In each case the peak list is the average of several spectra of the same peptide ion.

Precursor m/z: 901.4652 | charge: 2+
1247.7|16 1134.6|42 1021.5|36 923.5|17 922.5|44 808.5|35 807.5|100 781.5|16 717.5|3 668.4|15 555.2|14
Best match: YYEVILVDPNHNAVR [good]
Matched intensity: 99%
Cleavages seen: 5 of 14
Peak assignments:
| m/z | ion |
|---|---|
| 555.2 | b4 |
| 668.4 | b5 |
| 781.5 | b6 |
| 807.5 | y7 |
| 808.5 | y7 iso1 |
| 922.5 | y8 |
| 923.5 | y8 iso1 |
| 1021.5 | y9 |
| 1134.6 | y10 |
| 1247.7 | y11 |

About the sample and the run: Sample from Plasmodium falciparum. Precursors were fragmented using CID. Expect fragment mass errors of up to 0.5 m/z.